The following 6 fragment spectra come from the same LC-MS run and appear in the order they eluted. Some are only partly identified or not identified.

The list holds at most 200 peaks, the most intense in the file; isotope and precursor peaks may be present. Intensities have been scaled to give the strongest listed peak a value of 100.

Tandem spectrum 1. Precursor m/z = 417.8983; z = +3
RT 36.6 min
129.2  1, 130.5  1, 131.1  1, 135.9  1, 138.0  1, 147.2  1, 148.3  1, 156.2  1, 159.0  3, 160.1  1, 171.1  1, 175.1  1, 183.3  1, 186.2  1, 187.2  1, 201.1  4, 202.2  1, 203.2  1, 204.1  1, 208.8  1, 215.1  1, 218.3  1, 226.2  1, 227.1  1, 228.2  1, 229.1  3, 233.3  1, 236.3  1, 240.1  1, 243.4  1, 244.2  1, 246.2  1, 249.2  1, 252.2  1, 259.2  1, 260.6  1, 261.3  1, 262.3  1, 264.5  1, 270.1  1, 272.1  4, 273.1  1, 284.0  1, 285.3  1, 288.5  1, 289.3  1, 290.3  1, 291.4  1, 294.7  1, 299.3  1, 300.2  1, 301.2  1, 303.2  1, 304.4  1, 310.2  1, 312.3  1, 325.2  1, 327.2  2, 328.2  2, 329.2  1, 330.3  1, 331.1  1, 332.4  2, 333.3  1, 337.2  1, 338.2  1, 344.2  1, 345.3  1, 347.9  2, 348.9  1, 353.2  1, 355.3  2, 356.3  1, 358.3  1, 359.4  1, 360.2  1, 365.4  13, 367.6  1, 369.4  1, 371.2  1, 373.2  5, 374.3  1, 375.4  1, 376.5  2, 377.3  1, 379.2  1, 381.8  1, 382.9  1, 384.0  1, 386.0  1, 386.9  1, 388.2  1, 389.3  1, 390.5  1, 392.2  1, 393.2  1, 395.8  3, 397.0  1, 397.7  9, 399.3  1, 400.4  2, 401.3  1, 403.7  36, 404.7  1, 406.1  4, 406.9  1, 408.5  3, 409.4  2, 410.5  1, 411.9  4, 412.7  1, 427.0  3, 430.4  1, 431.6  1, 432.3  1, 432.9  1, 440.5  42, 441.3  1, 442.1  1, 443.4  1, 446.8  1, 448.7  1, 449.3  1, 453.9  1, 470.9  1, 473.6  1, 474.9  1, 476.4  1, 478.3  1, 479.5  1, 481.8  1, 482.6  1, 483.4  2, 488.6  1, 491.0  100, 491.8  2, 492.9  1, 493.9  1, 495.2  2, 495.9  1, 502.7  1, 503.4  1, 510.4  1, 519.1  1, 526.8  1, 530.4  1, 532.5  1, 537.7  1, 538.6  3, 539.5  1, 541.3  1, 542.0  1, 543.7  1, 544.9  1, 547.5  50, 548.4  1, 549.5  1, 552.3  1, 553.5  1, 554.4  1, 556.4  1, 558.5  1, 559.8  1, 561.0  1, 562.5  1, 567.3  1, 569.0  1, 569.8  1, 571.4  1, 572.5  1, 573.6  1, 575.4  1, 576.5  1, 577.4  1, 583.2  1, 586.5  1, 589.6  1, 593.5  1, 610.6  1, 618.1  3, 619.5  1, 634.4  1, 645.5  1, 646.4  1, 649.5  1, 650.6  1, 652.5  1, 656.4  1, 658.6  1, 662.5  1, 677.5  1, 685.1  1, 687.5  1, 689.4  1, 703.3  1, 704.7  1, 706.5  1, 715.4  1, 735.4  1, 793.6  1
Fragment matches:
| m/z | ion |
|---|---|
| 440.5 | y7++ |
| 491.0 | y8++ +T |
| 547.5 | y9++ +I |
| 365.4 | y9+++ |
| 159.0 | b1 +(carb)-D |
| 272.1 | b2 +I |
| 373.2 | b3 +T |
| 374.3 | b3 M+1 |
Ranking:
* (carb)-DITGYRSIRK, probable
Calculated monoisotopic mass: 1250.6731 Da
Explained intensity: 60%
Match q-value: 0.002
Residues whose order the peaks leave open: G4-K10

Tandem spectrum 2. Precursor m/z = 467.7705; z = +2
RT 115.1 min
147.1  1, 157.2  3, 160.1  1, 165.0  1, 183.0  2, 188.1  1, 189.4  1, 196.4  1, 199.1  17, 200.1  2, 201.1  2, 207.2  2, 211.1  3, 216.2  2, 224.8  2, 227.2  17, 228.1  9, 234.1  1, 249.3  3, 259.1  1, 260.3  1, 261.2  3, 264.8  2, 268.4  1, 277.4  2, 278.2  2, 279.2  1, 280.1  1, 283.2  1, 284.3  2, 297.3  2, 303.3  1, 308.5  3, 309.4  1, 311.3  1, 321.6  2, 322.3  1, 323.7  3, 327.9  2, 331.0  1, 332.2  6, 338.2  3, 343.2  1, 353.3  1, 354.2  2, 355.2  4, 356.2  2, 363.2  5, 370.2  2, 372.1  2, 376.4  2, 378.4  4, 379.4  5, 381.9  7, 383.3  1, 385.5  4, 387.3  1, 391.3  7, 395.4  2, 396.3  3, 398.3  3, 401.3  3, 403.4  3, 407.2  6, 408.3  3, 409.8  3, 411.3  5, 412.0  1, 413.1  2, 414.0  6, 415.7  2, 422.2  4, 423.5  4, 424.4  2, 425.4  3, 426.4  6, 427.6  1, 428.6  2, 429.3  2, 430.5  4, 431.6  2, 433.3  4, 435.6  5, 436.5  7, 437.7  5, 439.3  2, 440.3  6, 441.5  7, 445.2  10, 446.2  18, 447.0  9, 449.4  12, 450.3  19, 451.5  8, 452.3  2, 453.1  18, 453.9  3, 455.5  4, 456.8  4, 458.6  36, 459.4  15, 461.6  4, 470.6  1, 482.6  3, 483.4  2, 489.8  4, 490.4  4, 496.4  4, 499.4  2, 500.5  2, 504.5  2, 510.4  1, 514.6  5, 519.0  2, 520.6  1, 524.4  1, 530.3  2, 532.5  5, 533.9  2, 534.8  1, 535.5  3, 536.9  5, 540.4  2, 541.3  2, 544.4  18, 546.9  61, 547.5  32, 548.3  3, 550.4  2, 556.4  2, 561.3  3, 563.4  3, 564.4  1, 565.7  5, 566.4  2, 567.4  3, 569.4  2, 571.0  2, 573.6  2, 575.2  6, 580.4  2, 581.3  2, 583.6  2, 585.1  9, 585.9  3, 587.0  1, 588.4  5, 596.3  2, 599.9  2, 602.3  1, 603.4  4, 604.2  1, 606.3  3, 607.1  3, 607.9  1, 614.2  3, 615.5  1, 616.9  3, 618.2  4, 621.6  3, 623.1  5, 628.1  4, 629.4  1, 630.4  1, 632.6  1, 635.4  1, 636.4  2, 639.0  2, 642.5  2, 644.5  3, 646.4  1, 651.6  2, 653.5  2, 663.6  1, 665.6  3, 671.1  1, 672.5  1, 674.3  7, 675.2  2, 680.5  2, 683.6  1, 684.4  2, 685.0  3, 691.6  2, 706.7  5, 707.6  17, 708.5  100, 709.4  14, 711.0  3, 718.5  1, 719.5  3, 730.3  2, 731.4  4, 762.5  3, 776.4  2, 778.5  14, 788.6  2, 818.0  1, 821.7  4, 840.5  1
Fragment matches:
| m/z | ion |
|---|---|
| 261.2 | y3 +GGK |
| 332.2 | y4 +A |
| 445.2 | y5 +I |
| 544.4 | y6 +V |
| 707.6 | y7 +Y |
| 778.5 | y8 +A |
| 157.2 | b1 +(carb)-L |
| 228.1 | b2 +A |
| 391.3 | b3 +Y |
| 603.4 | b5 +VI |
| 731.4 | b7 +AG |
| 363.2 | a3 |
| 458.6 | precursor-H2O++ |
| 604.2 | b5 M+1 |
Ranking:
* (carb)-LAYVIAGGK, probable
Calculated monoisotopic mass: 933.5284 Da
Explained intensity: 15%
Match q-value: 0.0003
Residues whose order the peaks leave open: G8-K9

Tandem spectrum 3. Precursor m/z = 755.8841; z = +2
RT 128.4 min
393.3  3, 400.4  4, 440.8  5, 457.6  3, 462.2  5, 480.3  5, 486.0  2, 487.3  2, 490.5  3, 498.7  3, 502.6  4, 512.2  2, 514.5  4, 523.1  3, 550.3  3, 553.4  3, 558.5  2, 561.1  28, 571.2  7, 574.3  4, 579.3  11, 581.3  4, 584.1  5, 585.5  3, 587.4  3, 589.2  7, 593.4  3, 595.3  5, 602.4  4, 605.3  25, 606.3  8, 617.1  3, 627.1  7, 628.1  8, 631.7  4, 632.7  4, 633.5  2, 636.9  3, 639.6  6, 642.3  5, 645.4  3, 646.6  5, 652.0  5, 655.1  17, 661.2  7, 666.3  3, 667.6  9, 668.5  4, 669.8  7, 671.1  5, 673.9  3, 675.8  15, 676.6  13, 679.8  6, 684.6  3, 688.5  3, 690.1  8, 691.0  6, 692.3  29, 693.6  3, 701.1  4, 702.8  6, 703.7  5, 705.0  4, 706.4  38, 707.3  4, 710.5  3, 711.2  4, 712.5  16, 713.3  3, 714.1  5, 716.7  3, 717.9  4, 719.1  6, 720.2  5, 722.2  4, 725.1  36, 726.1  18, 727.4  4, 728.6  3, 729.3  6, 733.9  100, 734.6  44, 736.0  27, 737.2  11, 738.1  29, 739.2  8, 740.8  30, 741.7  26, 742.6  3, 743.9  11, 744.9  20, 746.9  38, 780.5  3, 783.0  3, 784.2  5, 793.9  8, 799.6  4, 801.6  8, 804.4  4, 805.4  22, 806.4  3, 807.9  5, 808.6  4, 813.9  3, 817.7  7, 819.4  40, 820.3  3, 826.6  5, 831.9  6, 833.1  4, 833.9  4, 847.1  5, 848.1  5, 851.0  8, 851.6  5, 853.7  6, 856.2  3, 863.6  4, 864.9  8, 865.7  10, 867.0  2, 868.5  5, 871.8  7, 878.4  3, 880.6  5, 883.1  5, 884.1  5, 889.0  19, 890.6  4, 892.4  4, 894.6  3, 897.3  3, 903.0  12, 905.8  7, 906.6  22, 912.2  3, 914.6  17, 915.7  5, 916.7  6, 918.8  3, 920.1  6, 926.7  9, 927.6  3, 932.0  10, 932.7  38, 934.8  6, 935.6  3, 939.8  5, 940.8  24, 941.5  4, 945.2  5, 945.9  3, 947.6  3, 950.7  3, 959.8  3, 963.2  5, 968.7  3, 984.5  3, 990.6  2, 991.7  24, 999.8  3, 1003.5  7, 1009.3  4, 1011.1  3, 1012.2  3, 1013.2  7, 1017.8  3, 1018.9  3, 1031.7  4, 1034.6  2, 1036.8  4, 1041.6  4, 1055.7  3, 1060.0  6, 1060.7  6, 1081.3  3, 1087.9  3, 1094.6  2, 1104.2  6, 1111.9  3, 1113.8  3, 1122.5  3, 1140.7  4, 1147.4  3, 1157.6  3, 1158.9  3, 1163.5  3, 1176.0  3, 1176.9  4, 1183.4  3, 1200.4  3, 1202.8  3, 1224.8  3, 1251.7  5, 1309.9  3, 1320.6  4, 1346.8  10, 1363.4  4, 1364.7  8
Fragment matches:
| m/z | ion |
|---|---|
| 605.3 | y5 |
| 706.4 | y6 +T |
| 819.4 | y7 +L |
| 932.7 | y8 +L |
| 480.3 | b4 |
| 579.3 | b5 +V |
| 692.3 | b6 +L |
| 805.4 | b7 +L |
| 1364.7 | b12 |
| 914.6 | y8-H2O |
| 462.2 | b4-H2O |
| 1003.5 | b9-H2O |
| 746.9 | precursor-H2O++ |
| 606.3 | y5 M+1 |
| 707.3 | y6 M+1 |
| 806.4 | b7 M+1 |
| 820.3 | y7 M+1 |
| 915.7 | y8-H2O M+1 |
Ranking:
* (carb)-FSDSVLLTDETIK, probable
Calculated monoisotopic mass: 1509.7563 Da
Explained intensity: 20%
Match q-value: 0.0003
Residues whose order the peaks leave open: F1-S4, D9-I12

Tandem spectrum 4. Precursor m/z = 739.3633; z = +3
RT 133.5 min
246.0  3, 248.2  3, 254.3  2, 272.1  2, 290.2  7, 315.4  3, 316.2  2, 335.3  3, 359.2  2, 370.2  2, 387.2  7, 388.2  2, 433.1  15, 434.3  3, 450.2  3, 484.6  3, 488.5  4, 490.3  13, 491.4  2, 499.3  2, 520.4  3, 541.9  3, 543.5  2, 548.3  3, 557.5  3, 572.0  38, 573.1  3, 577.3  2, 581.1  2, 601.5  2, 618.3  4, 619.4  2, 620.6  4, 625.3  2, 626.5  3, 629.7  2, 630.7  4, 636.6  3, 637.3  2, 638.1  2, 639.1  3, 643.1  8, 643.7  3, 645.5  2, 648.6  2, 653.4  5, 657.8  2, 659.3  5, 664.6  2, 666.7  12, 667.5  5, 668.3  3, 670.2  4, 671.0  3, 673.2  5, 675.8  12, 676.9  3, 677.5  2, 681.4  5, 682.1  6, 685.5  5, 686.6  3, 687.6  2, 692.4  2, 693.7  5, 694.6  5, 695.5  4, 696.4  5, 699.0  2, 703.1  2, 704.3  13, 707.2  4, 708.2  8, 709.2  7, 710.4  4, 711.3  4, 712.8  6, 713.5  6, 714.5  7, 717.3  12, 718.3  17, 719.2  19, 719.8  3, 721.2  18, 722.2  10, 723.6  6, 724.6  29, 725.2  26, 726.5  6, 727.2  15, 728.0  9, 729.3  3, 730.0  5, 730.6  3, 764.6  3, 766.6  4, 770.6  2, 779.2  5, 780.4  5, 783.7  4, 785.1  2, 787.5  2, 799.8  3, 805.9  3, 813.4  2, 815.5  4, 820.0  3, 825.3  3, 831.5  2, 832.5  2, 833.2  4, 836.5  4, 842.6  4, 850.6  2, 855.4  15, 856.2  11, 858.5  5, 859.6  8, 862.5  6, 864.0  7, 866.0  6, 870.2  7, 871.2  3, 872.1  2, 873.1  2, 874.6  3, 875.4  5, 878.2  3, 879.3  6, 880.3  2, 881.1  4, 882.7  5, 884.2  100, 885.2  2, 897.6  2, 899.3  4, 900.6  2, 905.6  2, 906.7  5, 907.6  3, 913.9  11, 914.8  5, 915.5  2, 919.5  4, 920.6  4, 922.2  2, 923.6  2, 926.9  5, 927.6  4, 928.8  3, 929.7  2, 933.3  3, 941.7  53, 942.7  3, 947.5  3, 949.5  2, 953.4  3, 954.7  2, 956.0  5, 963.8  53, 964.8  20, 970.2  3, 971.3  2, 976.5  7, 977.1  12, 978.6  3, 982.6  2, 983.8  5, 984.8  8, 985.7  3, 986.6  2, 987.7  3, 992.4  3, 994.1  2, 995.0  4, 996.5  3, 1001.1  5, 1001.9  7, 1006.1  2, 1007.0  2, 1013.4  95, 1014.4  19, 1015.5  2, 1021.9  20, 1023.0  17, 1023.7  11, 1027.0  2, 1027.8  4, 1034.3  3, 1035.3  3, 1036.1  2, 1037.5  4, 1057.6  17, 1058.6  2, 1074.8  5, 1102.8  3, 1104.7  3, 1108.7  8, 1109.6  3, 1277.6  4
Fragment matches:
| m/z | ion |
|---|---|
| 248.2 | y2 +TK |
| 490.3 | y4 +IE |
| 572.0 | y9++ |
| 884.2 | y15++ |
| 941.7 | y16++ +D |
| 984.8 | b16++ |
| 433.1 | b3-NH3 |
| 434.3 | b3-NH3 M+1 |
| 491.4 | y4 M+1 |
Ranking:
* (carb)-KYDPLAVEDSRFFDIETK, uncertain
* K(carb)YDPLAVEDSRFFDIETK, outside chance

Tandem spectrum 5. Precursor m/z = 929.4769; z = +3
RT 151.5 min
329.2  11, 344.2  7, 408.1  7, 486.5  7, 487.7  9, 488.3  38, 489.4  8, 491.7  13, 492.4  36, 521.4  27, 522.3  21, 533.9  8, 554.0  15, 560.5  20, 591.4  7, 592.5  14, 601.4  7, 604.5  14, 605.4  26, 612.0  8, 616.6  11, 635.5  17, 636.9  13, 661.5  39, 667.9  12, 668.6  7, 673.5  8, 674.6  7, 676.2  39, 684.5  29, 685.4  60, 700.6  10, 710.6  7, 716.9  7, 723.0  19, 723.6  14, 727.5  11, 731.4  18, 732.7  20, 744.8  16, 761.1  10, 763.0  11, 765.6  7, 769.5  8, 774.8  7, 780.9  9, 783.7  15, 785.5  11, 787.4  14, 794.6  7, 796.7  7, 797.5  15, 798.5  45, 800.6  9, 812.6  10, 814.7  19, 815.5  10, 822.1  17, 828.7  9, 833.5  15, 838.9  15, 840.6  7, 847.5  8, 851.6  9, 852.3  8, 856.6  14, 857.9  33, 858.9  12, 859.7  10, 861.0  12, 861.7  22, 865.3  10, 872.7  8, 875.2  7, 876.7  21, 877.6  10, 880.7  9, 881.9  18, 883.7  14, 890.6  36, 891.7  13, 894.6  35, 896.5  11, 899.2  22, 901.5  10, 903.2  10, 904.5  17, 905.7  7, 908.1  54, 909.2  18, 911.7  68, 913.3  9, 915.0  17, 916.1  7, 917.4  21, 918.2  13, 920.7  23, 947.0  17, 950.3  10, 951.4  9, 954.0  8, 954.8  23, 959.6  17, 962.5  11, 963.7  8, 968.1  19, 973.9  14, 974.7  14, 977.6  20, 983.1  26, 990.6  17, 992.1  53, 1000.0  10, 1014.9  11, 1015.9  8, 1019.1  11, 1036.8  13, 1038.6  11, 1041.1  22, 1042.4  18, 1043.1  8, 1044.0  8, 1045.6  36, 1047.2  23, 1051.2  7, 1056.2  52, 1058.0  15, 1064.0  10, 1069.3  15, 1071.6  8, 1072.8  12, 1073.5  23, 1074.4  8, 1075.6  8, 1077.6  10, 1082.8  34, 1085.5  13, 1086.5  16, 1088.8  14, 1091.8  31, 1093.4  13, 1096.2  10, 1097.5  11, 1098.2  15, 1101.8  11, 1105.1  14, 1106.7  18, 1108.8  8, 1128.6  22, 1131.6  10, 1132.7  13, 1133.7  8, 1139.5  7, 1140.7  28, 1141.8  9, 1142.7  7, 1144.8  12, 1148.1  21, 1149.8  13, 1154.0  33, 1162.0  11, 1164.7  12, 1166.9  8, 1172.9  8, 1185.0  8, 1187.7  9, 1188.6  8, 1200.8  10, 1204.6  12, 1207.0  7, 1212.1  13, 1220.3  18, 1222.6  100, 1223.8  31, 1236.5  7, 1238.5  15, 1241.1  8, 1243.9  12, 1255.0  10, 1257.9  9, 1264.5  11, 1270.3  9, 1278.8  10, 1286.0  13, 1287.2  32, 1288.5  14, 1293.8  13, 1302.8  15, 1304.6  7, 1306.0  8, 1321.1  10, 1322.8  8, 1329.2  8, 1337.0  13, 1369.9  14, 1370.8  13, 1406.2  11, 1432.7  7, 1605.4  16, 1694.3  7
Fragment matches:
| m/z | ion |
|---|---|
| 489.4 | y4 |
| 560.5 | y5 +A |
| 661.5 | y6 +T |
| 890.6 | y9 +GTA |
| 1106.7 | y11 +ES |
| 856.6 | y16++ |
| 913.3 | y17++ +L |
| 992.1 | y19++ +GT |
| 1056.2 | y20++ +Q |
| 1091.8 | y21++ +A |
| 1287.2 | y24++ +DYL |
| 329.2 | b3 +(carb)-GID |
| 492.4 | b4 +Y |
| 605.4 | b5 +L |
| 962.5 | b9 |
| 1149.8 | b22++ |
| 344.2 | y3-NH3 |
| 959.6 | y10-H2O |
| 847.5 | y16-H2O++ |
| 1082.8 | y21-H2O++ |
| 833.5 | y8 or a8 |
| 977.6 | y10 or b18++ |
| 891.7 | y9 M+1 |
Ranking:
* (carb)-GIDYLAQGTLYTDIIESGTATAQTIK, probable
Calculated monoisotopic mass: 2785.4022 Da
Explained intensity: 17%
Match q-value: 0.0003
Residues whose order the peaks leave open: G1-I2, G8-T9, Y11-I15, E16-S17, G18-A20, Q23-K26

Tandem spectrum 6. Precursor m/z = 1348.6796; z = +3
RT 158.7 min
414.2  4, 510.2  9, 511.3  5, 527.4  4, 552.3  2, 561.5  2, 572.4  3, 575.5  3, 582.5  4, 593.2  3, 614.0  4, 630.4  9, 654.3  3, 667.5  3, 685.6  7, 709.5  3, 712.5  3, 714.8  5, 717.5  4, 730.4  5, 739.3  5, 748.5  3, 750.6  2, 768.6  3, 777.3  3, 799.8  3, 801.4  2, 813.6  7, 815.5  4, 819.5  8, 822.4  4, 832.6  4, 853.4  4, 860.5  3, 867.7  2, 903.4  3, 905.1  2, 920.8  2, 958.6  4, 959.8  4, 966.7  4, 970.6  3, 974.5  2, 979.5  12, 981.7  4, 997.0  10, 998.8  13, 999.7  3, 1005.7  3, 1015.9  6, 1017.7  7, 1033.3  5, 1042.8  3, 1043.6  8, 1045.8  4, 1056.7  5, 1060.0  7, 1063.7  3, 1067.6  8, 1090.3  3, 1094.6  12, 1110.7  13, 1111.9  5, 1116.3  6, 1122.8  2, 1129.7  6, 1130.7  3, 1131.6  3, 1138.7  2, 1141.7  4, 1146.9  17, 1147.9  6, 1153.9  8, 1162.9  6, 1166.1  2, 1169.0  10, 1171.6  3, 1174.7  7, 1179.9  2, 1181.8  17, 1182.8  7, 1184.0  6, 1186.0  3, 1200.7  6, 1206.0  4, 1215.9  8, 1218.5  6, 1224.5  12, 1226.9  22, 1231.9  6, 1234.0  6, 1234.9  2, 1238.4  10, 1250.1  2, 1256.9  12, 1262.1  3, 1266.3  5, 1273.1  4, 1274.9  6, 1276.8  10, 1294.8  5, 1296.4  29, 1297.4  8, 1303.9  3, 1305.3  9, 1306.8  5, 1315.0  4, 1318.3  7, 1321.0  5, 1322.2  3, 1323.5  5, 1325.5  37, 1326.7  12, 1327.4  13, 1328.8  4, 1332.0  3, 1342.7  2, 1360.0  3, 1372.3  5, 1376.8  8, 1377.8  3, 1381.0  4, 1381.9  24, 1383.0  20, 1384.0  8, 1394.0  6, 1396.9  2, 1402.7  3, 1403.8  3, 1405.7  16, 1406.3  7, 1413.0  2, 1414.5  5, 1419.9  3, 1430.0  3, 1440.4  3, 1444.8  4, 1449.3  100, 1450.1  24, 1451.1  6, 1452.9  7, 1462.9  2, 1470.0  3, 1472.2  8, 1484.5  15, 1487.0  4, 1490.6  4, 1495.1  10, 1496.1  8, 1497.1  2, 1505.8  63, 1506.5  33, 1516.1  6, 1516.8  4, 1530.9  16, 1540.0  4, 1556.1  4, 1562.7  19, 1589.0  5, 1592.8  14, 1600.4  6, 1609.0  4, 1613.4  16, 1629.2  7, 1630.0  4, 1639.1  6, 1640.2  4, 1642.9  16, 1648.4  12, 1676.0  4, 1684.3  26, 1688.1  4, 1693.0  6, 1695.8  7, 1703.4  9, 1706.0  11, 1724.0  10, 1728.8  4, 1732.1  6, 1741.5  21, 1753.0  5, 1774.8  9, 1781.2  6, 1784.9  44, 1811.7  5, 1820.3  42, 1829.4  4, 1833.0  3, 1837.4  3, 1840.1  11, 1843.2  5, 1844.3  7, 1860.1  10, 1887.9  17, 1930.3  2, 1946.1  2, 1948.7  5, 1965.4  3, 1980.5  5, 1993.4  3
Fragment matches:
| m/z | ion |
|---|---|
| 510.2 | y4 |
| 1724.0 | y15 |
| 1146.9 | y20++ |
| 1226.9 | y21++ +C(cam) |
| 1325.5 | y23++ +PT |
| 1405.7 | y24++ +C(cam) |
| 1449.3 | y25++ +S |
| 1505.8 | y26++ +I |
| 1562.7 | y27++ +L |
| 1648.4 | y29++ +AT |
| 1684.3 | y30++ +A |
| 1820.3 | y33++ +ASN |
| 819.5 | b9 |
| 979.5 | y8-NH3 |
| 1706.0 | y15-H2O |
| 801.4 | b9-H2O |
| 1840.1 | b34-H2O++ |
Ranking:
* SFGLASNAATLISC(cam)PTC(cam)GRIEIDLISIAN(deam)EVEEYISK via the M+1 peak, probable
Calculated monoisotopic mass: 4041.9915 Da
Explained intensity: 27%
Residues whose order the peaks leave open: S1-L4, A5-N7, P15-T16, G18-I22, D23-E33, Y34-K37

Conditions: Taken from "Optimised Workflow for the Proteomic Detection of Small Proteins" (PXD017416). Derived from Bacillus subtilis subsp. subtilis str. 168. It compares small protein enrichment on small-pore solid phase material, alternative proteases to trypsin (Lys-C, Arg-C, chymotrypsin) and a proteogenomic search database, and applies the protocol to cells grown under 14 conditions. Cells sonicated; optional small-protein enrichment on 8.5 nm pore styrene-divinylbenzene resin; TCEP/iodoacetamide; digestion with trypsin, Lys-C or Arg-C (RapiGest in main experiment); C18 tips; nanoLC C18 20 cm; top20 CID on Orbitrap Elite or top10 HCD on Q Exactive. Conditions of this sample: strain: 168 trp+; material: cells; extract: Lys-C digest; method: LTQ Orbitrap Elite, CID. Proteins were subjected to digestion with trypsin. The spectra were recorded with CID fragmentation. Fragment m/z values are accurate only to about 0.5.